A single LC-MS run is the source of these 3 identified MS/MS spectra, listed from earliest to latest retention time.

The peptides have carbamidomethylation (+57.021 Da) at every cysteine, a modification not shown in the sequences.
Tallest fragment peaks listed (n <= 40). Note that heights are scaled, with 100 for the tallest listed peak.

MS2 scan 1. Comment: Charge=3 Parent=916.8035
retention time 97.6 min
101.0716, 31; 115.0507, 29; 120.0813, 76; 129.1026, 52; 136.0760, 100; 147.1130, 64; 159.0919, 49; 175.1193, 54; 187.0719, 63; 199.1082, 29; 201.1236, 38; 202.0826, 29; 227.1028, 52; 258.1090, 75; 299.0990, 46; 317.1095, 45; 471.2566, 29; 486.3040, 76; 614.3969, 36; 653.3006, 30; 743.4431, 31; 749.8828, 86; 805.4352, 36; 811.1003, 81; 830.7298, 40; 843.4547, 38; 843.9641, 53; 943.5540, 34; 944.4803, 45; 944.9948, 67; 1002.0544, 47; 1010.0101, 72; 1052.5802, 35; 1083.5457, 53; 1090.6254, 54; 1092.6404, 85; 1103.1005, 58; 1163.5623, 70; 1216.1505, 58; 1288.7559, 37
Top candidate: GGSDPETTGIQIWSEVFTVEKPGGKK via the M+1 peak
P(correct): 0.90
Also possible: nothing close
Explained intensity: 43%
Fragment matches: 101.07 = immonium Q, 115.05 = b2+, 120.08 = immonium F, 129.10 = y1-H2O+, 147.11 = y1+, 159.09 = immonium W, 202.08 = b3+, 299.10 = b4-H2O+, 317.11 = b4+, 486.30 = y5+, 614.40 = y6+, 743.44 = y7+, 843.96 = y15-H2O++, 943.55 = y9+, 1002.05 = y18++, 1052.58 = y19++, 1090.63 = y10+, 1103.10 = y20++, 1216.15 = y22++

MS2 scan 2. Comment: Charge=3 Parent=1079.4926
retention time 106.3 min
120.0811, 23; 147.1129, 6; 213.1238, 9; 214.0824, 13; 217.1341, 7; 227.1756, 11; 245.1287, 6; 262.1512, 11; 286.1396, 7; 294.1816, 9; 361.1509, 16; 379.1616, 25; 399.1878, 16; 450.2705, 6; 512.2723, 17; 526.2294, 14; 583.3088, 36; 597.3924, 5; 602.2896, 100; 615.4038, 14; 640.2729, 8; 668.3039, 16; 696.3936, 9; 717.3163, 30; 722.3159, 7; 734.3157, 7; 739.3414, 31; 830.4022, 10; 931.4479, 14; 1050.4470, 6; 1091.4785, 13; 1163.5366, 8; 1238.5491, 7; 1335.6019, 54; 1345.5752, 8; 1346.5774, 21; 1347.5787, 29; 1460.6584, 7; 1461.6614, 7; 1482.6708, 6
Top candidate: (carb)-STFFNVLTNSQASAENFPFCTIDPNESR
P(correct): 0.90
Also possible: nothing close
Explained intensity: 64%
Fragment matches: 120.08 = immonium F, 214.08 = b2-H2O+, 217.13 = FP-CO internal, 245.13 = FP internal, 262.15 = y2+, 361.15 = b3-H2O+, 379.16 = b3+, 526.23 = b4+, 602.29 = y5+, 640.27 = b5+, 668.30 = y11++, 717.32 = y6+, 722.32 = b6-NH3+, 734.32 = PFCTID internal, 739.34 = b6+, 830.40 = y7+, 931.45 = y8+, 1091.48 = y9+, 1238.55 = y10+, 1335.60 = y11+, 1482.67 = y12+

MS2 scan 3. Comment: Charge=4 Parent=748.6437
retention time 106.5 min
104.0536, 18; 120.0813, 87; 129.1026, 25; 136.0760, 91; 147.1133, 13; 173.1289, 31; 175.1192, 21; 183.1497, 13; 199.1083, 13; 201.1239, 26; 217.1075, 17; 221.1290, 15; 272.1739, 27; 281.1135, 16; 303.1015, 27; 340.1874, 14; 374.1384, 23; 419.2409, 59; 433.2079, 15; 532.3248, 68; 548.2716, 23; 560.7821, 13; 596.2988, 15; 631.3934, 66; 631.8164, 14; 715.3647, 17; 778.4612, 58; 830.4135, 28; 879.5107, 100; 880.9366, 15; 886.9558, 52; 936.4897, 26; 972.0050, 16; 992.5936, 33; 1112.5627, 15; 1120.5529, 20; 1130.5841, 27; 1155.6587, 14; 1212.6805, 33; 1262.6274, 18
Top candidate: EPPLELKDTDAAVGDNIGYITFVLFPR via the M+1 peak
P(correct): 0.90
Also possible: nothing close
Explained intensity: 66%
Fragment matches: 120.08 = immonium F, 136.08 = immonium Y, 175.12 = y1+, 199.11 = a2+, 272.17 = y2+, 340.19 = PLE internal, 419.24 = y3+, 532.32 = y4+, 548.27 = b5-H2O+, 560.78 = b10-H2O++, 596.30 = b11-H2O++, 631.39 = y5+, 631.82 = b12-H2O++, 778.46 = y6+, 879.51 = y7+, 880.94 = b17-H2O++, 992.59 = y8+, 1120.55 = b10-H2O+, 1155.66 = y9+, 1212.68 = y10+, 1262.63 = b12-H2O+

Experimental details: Species: Homo sapiens. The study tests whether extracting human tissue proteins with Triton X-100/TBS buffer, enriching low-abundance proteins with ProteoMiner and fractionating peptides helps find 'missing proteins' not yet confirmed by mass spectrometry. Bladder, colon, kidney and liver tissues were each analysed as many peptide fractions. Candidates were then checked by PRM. Sample conditions: material: bladder tissue; method: LC-MS/MS, Q Exactive HF. Protease used: trypsin. Which fragmentation method? HCD.